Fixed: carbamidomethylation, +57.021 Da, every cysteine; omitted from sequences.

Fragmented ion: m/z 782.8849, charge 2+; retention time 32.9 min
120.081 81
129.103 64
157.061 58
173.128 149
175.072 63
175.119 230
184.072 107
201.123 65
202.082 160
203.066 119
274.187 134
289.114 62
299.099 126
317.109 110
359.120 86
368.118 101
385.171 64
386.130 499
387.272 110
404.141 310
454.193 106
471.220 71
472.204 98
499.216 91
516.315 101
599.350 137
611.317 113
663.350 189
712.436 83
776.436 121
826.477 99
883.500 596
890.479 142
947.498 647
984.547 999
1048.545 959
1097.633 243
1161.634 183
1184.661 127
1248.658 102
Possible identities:
- DSNSLTGNIM(+15.99)EIVR (confidence 99%)
Modifications: oxidation on M10
Calculated mass: 1563.7563 Da
Measured neutral mass: 1563.755 Da
Order taken from the database: D1-S2
Fragment assignments: y9-64 = 984.547 | y9 = 1048.545 | y8 = 947.498 | y8-64 = 883.500 | b4-18 = 386.130 | b4 = 404.141 | y10-64 = 1097.633 | y1 = 175.119 | y5 = 663.350 | y10 = 1161.634 | int. SN = 202.082 | int. SL-28 = 173.128 | y7 = 890.479 | y5-64 = 599.350 | y2 = 274.187 | y11-64 = 1184.661 | b3-18 = 299.099 | y6 = 776.436 | b2 = 203.066 | y3 = 387.272 | b3 = 317.109 | int. SN-18 = 184.072 | y11 = 1248.658 | y4 = 516.315 | y7-64 = 826.477 | b5-18 = 499.216 | y6-64 = 712.436 | int. SL = 201.123 | a2 = 175.072 | a3 = 289.114

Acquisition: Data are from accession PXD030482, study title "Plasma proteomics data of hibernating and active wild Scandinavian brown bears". Taxonomy: Ursus arctos arctos. Plasma proteomics of wild subadult Scandinavian brown bears sampled during hibernation (winter) and in the active state (summer). Paired winter and summer samples from the same bears allow identification of proteins linked to hibernation physiology. Sample conditions: material: blood plasma (EDTA); extract: 50K MWCO filter permeate. Proteins were cut into peptides with trypsin. Acquisition: HCD on Q Exactive HF.